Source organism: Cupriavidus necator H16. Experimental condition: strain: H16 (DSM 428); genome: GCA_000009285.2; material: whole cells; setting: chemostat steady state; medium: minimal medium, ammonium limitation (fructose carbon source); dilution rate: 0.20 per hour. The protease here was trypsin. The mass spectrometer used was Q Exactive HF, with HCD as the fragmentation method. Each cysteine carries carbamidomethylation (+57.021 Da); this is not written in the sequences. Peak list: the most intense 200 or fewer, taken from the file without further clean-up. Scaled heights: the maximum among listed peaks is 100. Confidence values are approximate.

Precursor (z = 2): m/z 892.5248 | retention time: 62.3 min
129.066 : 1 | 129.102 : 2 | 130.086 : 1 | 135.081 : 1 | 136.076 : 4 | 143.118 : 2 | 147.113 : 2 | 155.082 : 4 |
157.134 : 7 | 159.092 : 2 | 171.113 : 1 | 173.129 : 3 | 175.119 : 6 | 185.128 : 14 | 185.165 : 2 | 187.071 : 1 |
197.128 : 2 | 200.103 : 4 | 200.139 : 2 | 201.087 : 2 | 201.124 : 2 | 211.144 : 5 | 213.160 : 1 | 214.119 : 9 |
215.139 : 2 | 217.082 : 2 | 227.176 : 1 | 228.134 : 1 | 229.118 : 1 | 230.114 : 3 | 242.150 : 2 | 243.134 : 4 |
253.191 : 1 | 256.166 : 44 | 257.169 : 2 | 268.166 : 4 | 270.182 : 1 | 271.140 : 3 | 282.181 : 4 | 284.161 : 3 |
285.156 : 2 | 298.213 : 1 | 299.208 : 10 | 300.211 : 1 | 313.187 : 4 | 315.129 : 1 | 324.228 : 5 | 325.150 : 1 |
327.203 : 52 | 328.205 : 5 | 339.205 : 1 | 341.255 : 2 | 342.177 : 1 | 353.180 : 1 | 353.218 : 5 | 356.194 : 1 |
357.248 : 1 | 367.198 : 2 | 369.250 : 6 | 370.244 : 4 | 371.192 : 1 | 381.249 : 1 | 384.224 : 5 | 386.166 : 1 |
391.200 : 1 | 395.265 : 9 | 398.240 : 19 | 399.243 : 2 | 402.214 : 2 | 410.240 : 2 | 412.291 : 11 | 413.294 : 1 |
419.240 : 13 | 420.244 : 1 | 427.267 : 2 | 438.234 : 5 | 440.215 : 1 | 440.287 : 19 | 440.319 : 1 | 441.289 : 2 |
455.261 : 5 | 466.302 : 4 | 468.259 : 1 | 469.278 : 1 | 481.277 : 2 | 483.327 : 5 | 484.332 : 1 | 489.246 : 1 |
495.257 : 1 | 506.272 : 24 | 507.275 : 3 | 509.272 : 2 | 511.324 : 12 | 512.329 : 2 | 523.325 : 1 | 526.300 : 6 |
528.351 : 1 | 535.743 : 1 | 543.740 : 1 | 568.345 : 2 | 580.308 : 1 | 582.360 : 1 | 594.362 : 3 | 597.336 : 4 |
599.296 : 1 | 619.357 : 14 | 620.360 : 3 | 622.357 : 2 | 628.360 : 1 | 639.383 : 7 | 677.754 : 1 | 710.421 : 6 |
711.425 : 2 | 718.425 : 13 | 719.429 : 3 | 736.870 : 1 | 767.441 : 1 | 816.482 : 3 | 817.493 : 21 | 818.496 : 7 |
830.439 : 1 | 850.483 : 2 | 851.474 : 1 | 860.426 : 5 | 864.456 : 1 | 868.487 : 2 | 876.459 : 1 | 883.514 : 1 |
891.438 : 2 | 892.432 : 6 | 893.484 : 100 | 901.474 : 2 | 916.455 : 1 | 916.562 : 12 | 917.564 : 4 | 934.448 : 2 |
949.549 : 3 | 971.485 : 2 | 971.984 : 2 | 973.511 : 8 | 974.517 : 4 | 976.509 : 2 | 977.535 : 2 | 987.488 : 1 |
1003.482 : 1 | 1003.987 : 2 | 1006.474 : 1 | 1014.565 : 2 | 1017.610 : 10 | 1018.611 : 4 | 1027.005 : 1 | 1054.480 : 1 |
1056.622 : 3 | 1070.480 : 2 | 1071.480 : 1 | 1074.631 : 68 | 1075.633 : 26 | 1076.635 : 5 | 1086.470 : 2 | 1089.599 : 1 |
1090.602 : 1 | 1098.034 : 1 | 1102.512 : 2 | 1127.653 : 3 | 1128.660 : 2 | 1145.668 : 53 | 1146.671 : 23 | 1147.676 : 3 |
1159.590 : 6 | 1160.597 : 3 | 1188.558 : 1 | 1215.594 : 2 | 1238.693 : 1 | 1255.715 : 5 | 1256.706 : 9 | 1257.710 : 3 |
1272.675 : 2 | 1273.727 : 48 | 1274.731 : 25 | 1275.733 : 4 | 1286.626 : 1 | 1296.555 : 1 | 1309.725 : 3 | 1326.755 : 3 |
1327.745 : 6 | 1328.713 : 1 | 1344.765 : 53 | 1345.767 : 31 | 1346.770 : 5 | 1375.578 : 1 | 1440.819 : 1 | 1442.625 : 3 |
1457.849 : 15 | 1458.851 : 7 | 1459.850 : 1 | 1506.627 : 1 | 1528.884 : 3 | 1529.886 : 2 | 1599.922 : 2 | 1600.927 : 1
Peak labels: 129.066 internal AG; 157.134 a(2); 173.129 internal TV-CO; 175.119 y(1); 185.128 b(2); 185.165 internal VL-CO; 200.103 internal AQ; 201.124 internal TV; 213.160 internal VL; 230.114 internal AGT; 256.166 b(3); 257.169 b(3) iso1; 271.140 internal AQA; 298.213 internal VVV; 299.208 a(4); 300.211 a(4) iso1; 313.187 internal LAQ; 327.203 b(4); 328.205 b(4) iso1; 369.250 internal LAAL; 384.224 internal ALAQ; 402.214 y(3)-NH3; 412.291 a(5); 413.294 a(5) iso1; 419.240 y(3); 420.244 y(3) iso1; 440.287 b(5); 441.289 b(5) iso1; 483.327 a(6); 484.332 a(6) iso1; 489.246 y(4)-NH3; 506.272 y(4); 507.275 y(4) iso1; 511.324 b(6); 512.329 b(6) iso1; 619.357 y(5); 620.360 y(5) iso1; 622.357 b(7)-NH3; 628.360 y(12)-H2O++; 639.383 b(7); 710.421 b(8); 711.425 b(8) iso1; 718.425 y(6); 719.429 y(6) iso1; 767.441 b(9); 817.493 y(7); 818.496 y(7) iso1; 850.483 b(10)-H2O; 868.487 b(10); 883.514 precursor-H2O++; 916.562 y(8); 917.564 y(8) iso1; 949.549 b(11)-H2O; 1017.610 y(9); 1018.611 y(9) iso1; 1056.622 y(10)-H2O; 1074.631 y(10); 1075.633 y(10) iso1; 1076.635 y(10) iso2; 1127.653 y(11)-H2O; 1128.660 y(11)-H2O iso1; 1145.668 y(11); 1146.671 y(11) iso1; 1147.676 y(11) iso2; 1255.715 y(12)-H2O; 1256.706 y(12)-NH3; 1257.710 y(12)-NH3 iso1; 1273.727 y(12); 1274.731 y(12) iso1; 1275.733 y(12) iso2; 1326.755 y(13)-H2O; 1327.745 y(13)-NH3; 1344.765 y(13); 1345.767 y(13) iso1; 1346.770 y(13) iso2; 1440.819 y(14)-NH3; 1457.849 y(14); 1458.851 y(14) iso1; 1459.850 y(14) iso2; 1528.884 y(15); 1529.886 y(15) iso1; 1599.922 y(16); 1600.927 y(16) iso1
Putative IDs:
1) ALAALAQAGTVVVLSPFR	99%
PTMs: none
Elemental formula: C82H138N22O22
Mass error: -0.3 ppm
Share of listed intensity explained: 69%
Protein match: NADH-quinone oxidoreductase (nuoG, Q0KCS4)
Organism: Cupriavidus necator
Observed mass: 1783.035 Da
Residues whose order the peaks leave open: A1-L2, P16-F17